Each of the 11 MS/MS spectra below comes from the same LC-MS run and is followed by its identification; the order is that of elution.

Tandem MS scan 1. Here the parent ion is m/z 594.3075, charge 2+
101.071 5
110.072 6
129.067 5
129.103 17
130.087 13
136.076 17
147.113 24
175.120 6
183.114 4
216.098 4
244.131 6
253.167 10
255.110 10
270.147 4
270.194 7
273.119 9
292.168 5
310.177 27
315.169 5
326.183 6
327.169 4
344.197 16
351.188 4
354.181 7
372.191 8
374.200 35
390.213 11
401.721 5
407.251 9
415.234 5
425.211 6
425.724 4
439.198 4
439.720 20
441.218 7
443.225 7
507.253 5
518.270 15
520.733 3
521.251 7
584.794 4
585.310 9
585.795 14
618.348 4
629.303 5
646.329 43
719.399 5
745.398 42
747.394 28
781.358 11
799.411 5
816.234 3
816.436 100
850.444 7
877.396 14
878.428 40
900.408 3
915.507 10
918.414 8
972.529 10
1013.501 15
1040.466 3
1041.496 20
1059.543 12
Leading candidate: GASGVAVQQSQR
Probability: 0.90
PTMs: none
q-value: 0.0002
Neutral mass: 1186.600 Da
Labelled peaks: y1 +R at 175.120, y3 +SQ at 390.213, y4 +Q at 518.270, y5 +Q at 646.329, y6 +V at 745.398, y7 +A at 816.436, y8 +V at 915.507, y9 +G at 972.529, y10 +S at 1059.543, b2 +GA at 129.067, b3 +S at 216.098, b4 +G at 273.119, b5 +V at 372.191, b6 +A at 443.225, b11 at 1013.501, y5-NH3 at 629.303, y7-NH3 at 799.411, b4-H2O at 255.110, b5-H2O at 354.181, b6-H2O at 425.211, a2 at 101.071, a5 at 344.197, a6 at 415.234, parent-H2O²⁺ at 585.310, parent-NH3²⁺ at 585.795, internal SGV at 244.131, internal ASGV at 315.169
Further peaks fit a co-eluting peptide: IRHPNEMYK, 2+, precursor 594.31. Ions: y1 at 147.113, b2 at 270.194, y2 at 310.177, b3 at 407.251, y3 at 441.218, b5 at 618.348, b6 at 747.394, y6 at 781.358, b7 at 878.428, y7 at 918.414, b8 at 1041.496

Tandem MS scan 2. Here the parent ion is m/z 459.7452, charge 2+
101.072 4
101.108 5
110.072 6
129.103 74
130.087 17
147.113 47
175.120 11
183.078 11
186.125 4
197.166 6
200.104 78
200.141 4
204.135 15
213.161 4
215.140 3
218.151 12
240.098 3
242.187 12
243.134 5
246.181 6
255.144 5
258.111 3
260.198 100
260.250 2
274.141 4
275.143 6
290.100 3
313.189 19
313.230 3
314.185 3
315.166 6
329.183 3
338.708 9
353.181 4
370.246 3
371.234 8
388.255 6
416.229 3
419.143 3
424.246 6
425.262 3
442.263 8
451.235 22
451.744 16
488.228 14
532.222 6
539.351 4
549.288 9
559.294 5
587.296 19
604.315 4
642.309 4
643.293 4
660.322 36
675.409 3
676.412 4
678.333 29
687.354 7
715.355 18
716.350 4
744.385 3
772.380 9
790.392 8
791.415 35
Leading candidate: KGEWDRK
Probability: 0.85
Lower-ranked matches: none of these 0.15
PTMs: none
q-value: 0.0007
Neutral mass: 917.476 Da
Labelled peaks: y1 +K at 147.113, y4 +WDR at 604.315, y6 +GE at 790.392, b2 +KG at 186.125, b3 +E at 315.166, b6 +WDR at 772.380, y1-H2O at 129.103, y1-NH3 at 130.087, y4-NH3 at 587.296, y5-H2O at 715.355, y5-NH3 at 716.350, a1 at 101.108, a6 at 744.385, parent-NH3²⁺ at 451.235
Further peaks fit a co-eluting peptide: KLESSDLK, 2+, precursor 460.26. Ions: b2 at 242.187, y2 at 260.198, y5 at 549.288, b6 at 660.322, y6 at 678.333, y7 at 791.415

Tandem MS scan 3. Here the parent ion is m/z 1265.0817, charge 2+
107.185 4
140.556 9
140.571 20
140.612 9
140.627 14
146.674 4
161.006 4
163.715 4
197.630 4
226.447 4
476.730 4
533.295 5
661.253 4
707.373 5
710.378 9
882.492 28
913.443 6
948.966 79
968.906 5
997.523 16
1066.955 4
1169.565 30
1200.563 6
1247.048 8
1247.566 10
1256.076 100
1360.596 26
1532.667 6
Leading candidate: ETASEDAPKASSADGDDAAPSRQPR
Probability: 0.90
PTMs: none
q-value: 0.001
Neutral mass: 2528.149 Da
Labelled peaks: y8 at 882.492, y9 +D at 997.523, y11 +GD at 1169.565, y18²⁺ at 913.443, y19²⁺ +A at 948.966, y24²⁺ at 1200.563, b14 at 1360.596, parent-H2O²⁺ at 1256.076

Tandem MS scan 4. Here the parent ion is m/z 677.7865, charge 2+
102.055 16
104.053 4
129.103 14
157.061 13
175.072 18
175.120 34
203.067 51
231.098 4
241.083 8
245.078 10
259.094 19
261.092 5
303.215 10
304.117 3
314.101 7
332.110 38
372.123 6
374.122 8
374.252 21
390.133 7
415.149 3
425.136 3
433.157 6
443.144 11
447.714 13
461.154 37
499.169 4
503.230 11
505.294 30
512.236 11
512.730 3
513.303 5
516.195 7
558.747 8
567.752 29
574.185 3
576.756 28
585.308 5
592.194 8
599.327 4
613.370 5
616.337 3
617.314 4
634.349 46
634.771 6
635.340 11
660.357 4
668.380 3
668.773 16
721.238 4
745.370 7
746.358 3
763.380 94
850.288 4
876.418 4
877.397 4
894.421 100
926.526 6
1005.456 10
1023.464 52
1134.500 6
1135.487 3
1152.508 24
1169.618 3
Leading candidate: SDEEMEEMAKR
Probability: 0.99
PTMs: none
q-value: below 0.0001
Neutral mass: 1353.558 Da
Labelled peaks: y1 +R at 175.120, y2 +K at 303.215, y3 +A at 374.252, y4 +M at 505.294, y6 +EE at 763.380, y7 +M at 894.421, y7²⁺ at 447.714, y8 +E at 1023.464, y8²⁺ at 512.236, y9 +E at 1152.508, y9²⁺ at 576.756, b2 +SD at 203.067, b3 +E at 332.110, b4 +E at 461.154, b5 +M at 592.194, b6 +E at 721.238, b7 +E at 850.288, y5-NH3 at 617.314, y6-H2O at 745.370, y6-NH3 at 746.358, y7-H2O at 876.418, y7-NH3 at 877.397, y8-H2O at 1005.456, y8-H2O²⁺ at 503.230, y9-H2O at 1134.500, y9-NH3 at 1135.487, y9-H2O²⁺ at 567.752, b3-H2O at 314.101, b4-H2O at 443.144, b5-H2O at 574.185, a2 at 175.072, a3 at 304.117, a4 at 433.157, internal EE-CO at 231.098, internal EE-H2O at 241.083, internal DE at 245.078, internal EE at 259.094, internal EM at 261.092, internal EEM-H2O at 372.123, internal DEE at 374.122, internal EEM at 390.133, Imm-E at 102.055, Imm-M at 104.053

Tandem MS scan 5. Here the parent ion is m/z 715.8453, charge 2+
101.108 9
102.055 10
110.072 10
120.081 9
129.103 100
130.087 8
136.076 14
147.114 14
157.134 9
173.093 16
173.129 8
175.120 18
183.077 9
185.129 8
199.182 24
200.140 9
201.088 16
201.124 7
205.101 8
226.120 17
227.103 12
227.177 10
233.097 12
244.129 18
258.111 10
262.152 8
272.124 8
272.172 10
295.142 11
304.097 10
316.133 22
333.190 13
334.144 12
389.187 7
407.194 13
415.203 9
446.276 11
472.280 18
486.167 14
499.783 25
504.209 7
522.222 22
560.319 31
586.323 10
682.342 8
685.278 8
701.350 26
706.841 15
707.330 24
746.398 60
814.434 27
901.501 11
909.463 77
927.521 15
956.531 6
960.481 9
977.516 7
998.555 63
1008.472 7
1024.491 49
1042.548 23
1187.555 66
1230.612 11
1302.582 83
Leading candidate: KDYDYWNLASR
Probability: 0.99
PTMs: none
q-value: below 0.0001
Neutral mass: 1429.676 Da
Labelled peaks: y1 +R at 175.120, y2 +S at 262.152, y3 +A at 333.190, y4 +L at 446.276, y5 +N at 560.319, y6 +W at 746.398, y7 +Y at 909.463, y8 +D at 1024.491, y9 +Y at 1187.555, y10 +D at 1302.582, b2 +KD at 244.129, b3 +Y at 407.194, b4 +D at 522.222, b2-H2O at 226.120, b2-NH3 at 227.103, b3-H2O at 389.187, b4-H2O at 504.209, b5-H2O²⁺ at 334.144, a1 at 101.108, parent-H2O²⁺ at 706.841, parent-NH3²⁺ at 707.330, internal LA-CO at 157.134, internal LA at 185.129, Imm-Y at 136.076

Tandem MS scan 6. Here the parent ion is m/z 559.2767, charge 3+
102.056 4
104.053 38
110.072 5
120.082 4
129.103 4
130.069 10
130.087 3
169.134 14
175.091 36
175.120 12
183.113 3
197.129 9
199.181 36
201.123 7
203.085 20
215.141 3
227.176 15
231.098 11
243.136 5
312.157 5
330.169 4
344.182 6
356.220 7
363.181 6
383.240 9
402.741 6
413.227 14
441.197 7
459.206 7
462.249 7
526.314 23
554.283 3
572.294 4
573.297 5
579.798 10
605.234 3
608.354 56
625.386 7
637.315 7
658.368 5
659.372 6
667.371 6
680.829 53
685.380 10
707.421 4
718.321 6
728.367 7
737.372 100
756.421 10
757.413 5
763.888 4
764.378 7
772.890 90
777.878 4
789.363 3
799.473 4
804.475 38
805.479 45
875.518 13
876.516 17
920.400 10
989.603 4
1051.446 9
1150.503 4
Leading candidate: MALSDRMDMVLTHR
Probability: 0.99
PTMs: none
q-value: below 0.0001
Neutral mass: 1674.808 Da
Labelled peaks: y1 +R at 175.120, y3 +TH at 413.227, y4 +L at 526.314, y5 +V at 625.386, y6 +M at 756.421, y9²⁺ +RMD at 579.798, y10²⁺ +D at 637.315, y11²⁺ +S at 680.829, y12²⁺ +L at 737.372, y13²⁺ +A at 772.890, b2 +MA at 203.085, b8 at 920.400, b9 +M at 1051.446, b10 +V at 1150.503, y5-NH3 at 608.354, y12-H2O²⁺ at 728.367, y13-H2O²⁺ at 763.888, y13-NH3²⁺ at 764.378, a2 at 175.091, internal LS-H2O at 183.113, internal LT-H2O at 197.129, internal LS at 201.123, internal LT at 215.141, Imm-M at 104.053, Imm-H at 110.072
Further peaks fit a co-eluting peptide: LLEVTEIAPVPQHVK, 3+, precursor 558.33. Ions: b2 at 227.176, b3 at 356.220, y3 at 383.240, b6 at 685.380, y6 at 707.421, y7 at 804.475, y8 at 875.518

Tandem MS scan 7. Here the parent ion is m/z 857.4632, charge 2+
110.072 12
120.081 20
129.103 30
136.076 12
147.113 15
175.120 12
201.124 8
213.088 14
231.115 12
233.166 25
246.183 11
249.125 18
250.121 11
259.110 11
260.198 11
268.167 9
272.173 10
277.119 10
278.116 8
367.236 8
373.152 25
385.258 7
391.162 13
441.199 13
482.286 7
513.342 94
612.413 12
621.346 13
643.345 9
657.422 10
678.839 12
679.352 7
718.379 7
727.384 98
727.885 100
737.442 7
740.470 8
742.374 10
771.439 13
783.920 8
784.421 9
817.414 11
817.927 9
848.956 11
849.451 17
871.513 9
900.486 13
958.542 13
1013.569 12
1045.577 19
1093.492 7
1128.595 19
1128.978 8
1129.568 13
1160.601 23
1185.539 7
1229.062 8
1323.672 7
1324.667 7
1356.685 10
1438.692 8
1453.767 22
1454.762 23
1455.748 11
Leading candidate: FLPDIDLEKEEIPR
Probability: 0.99
PTMs: none
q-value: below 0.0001
Neutral mass: 1712.912 Da
Labelled peaks: y1 +R at 175.120, y2 +P at 272.173, y3 +I at 385.258, y5 +EE at 643.345, y6 +K at 771.439, y7 +E at 900.486, y8 +L at 1013.569, y9 +D at 1128.595, y10²⁺ +I at 621.346, y12 +PD at 1453.767, y12²⁺ at 727.384, y13²⁺ +L at 783.920, y12-H2O²⁺ at 718.379, a2 at 233.166, parent-NH3²⁺ at 848.956, internal PDID at 441.199, Imm-F at 120.081, y12²⁺ isotope at 727.885, y13²⁺ isotope at 784.421, parent-NH3²⁺ isotope at 849.451, y12 isotope at 1454.762
Further peaks fit a co-eluting peptide: EFNYDSSMQVPGIVK, 2+, precursor 857.42. Ions: y1 at 147.113, y2 at 246.183, b2 at 277.119, b3 at 391.162, y5 at 513.342, y6 at 612.413, y7 at 740.470, y8 at 871.513, y9 at 958.542, y10 at 1045.577, y11 at 1160.601, y12 at 1323.672

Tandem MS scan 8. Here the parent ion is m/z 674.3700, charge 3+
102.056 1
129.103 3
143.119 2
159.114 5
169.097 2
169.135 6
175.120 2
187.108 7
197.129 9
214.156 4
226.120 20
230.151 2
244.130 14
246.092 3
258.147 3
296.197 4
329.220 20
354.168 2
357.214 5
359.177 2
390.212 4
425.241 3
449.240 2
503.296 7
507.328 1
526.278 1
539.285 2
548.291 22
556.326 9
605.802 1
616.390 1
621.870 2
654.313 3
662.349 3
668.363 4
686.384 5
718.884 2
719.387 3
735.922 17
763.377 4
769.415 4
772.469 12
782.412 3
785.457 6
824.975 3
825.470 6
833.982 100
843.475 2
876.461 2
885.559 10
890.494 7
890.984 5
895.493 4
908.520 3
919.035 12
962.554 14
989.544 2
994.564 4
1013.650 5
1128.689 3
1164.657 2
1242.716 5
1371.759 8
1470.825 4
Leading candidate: QIELTLIDPTPEWPGRR
Probability: 0.90
PTMs: none
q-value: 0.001
Neutral mass: 2020.088 Da
Labelled peaks: y1 +R at 175.120, y7²⁺ at 449.240, y9²⁺ +PT at 548.291, y10²⁺ +D at 605.802, y11²⁺ +I at 662.349, y12²⁺ +L at 718.884, y13²⁺ +T at 769.415, y6-H2O at 782.412, y9-H2O²⁺ at 539.285, b3-NH3 at 354.168, b8-H2O at 908.520, a2 at 214.156, parent-H2O³⁺ at 668.363, Imm-E at 102.056, y12²⁺ isotope at 719.387
Further peaks fit a co-eluting peptide: VSGLPVVENDKLVGILTNR, 3+, precursor 675.06. Ions: b2 at 187.108, b3 at 244.130, b4 at 357.214, y3 at 390.212, y4 at 503.296, y7 at 772.469, y8 at 885.559, b9 at 895.493, y9 at 1013.650, y11 at 1242.716, y12 at 1371.759

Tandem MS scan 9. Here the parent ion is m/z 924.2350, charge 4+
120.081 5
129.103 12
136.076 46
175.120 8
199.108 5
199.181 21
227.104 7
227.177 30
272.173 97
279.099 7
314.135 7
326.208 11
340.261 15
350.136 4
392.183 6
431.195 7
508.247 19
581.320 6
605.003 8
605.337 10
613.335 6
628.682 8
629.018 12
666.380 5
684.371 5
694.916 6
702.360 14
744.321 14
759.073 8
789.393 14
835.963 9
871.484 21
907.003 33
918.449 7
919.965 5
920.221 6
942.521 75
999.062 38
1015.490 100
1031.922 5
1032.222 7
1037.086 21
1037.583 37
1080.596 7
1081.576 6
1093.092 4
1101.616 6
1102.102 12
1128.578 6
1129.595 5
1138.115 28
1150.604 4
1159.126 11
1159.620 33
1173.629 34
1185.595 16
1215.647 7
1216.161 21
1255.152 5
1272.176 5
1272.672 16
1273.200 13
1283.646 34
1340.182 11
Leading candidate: VLLFEGRPHHLGGSGLAAALYDAYGLPESPAFDPR
Probability: 0.90
PTMs: none
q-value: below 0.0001
Neutral mass: 3692.911 Da
Labelled peaks: y1 +R at 175.120, y2 +P at 272.173, y6 at 702.360, y7 +S at 789.393, y9 +PE at 1015.490, y9²⁺ at 508.247, y10 +L at 1128.578, y11 +G at 1185.595, b16²⁺ at 835.963, b17²⁺ +A at 871.484, b17³⁺ at 581.320, b18²⁺ +A at 907.003, b18³⁺ at 605.003, b19²⁺ +A at 942.521, b19³⁺ at 628.682, b20²⁺ +L at 999.062, b20³⁺ at 666.380, b21²⁺ +Y at 1080.596, b22²⁺ +D at 1138.115, b22³⁺ at 759.073, b23²⁺ +A at 1173.629, b24²⁺ +Y at 1255.152, b22-NH3²⁺ at 1129.595, parent-NH3⁴⁺ at 919.965, internal PE-CO at 199.108, internal LL-CO at 199.181, internal PE at 227.104, internal LL at 227.177, internal YD at 279.099, internal PES at 314.135, internal YDA at 350.136, internal LYD at 392.183, internal PAFD at 431.195, Imm-F at 120.081, Imm-Y at 136.076, b18³⁺ isotope at 605.337, b19³⁺ isotope at 629.018, parent-NH3⁴⁺ isotope at 920.221

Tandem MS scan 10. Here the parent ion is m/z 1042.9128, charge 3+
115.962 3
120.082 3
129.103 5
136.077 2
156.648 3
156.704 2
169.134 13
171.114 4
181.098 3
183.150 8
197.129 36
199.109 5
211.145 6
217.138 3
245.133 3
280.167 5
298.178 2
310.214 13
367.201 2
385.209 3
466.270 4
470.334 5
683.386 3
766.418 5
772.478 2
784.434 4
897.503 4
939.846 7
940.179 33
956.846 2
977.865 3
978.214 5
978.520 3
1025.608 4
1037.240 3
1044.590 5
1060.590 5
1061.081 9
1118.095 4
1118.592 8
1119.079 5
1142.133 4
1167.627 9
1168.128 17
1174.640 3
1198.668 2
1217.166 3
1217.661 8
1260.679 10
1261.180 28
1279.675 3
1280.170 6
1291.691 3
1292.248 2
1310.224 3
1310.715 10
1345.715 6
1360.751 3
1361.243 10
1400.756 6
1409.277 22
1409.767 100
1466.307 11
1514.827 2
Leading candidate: VPIPTVSVVDFTAILERDATTEGLRADLK
Probability: 0.90
PTMs: none
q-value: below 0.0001
Neutral mass: 3125.717 Da
Labelled peaks: y7 at 772.478, y11 at 1174.640, y19²⁺ at 1060.590, y20²⁺ +D at 1118.095, y21²⁺ +V at 1167.627, y22²⁺ +V at 1217.166, y23²⁺ +S at 1260.679, y24²⁺ +V at 1310.224, y25²⁺ +T at 1360.751, y26²⁺ +P at 1409.277, y26³⁺ at 939.846, b2 +VP at 197.129, b3 +I at 310.214, y1-H2O at 129.103, y18-NH3²⁺ at 978.520, y26-NH3²⁺ at 1400.756, a2 at 169.134, parent-NH3³⁺ at 1037.240, internal PTV-H2O at 280.167, internal PTV at 298.178, Imm-F at 120.082, y20²⁺ isotope at 1118.592, y21²⁺ isotope at 1168.128, y22²⁺ isotope at 1217.661, y23²⁺ isotope at 1261.180

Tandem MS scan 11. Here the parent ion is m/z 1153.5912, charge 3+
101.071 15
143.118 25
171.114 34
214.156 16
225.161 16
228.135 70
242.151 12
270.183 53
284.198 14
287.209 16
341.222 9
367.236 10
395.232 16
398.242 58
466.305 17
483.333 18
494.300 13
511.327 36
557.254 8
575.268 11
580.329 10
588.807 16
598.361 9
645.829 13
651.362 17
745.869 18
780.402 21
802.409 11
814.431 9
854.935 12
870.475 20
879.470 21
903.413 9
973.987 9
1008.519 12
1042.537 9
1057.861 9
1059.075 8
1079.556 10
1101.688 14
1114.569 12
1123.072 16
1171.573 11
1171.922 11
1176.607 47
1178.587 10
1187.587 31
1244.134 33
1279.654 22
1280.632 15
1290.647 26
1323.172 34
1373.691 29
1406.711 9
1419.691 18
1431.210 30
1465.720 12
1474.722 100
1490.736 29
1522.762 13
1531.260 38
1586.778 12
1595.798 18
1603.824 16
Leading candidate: GLVQISDTSAIEQAVDEVIAENPAEVEAYRGGK
Probability: 0.99
PTMs: none
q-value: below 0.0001
Neutral mass: 3457.752 Da
Labelled peaks: y5 at 580.329, y6 +A at 651.362, y7 +E at 780.402, y8 +V at 879.470, y9 +E at 1008.519, y10 +A at 1079.556, y11 +P at 1176.607, y11²⁺ at 588.807, y12 +N at 1290.647, y12²⁺ at 645.829, y13 +E at 1419.691, y14 +A at 1490.736, y14²⁺ at 745.869, y15 +I at 1603.824, y15²⁺ at 802.409, y18²⁺ +DEV at 973.987, y21²⁺ +QAV at 1123.072, y22²⁺ +E at 1187.587, y23²⁺ +I at 1244.134, y24²⁺ +A at 1279.654, y25²⁺ +S at 1323.172, y26²⁺ +T at 1373.691, y27²⁺ +D at 1431.210, y28²⁺ +S at 1474.722, y29²⁺ +I at 1531.260, b2 +GL at 171.114, b3 +V at 270.183, b4 +Q at 398.242, b5 +I at 511.327, b6 +S at 598.361, b8 +DT at 814.431, y15-NH3 at 1586.778, y22-H2O²⁺ at 1178.587, y28-H2O²⁺ at 1465.720, y29-NH3²⁺ at 1522.762, b5-NH3 at 494.300, a2 at 143.118, a5 at 483.333, internal QI-CO at 214.156, internal VQ at 228.135, internal QI at 242.151, internal VIA at 284.198, internal LVQ at 341.222, Imm-Q at 101.071

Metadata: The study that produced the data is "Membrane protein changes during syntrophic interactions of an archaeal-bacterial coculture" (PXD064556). The study's record names Nitratidesulfovibrio vulgaris str. Hildenborough and Methanococcus maripaludis S2. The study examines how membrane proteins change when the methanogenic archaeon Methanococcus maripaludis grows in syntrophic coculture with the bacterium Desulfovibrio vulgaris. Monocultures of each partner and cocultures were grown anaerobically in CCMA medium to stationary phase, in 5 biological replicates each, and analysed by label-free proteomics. The sample: material: whole cells; medium: CCMA medium, anaerobic, 37 °C; time: stationary phase. The digesting enzyme was trypsin. The instrument was Orbitrap Exploris 480, and the fragmentation method was HCD.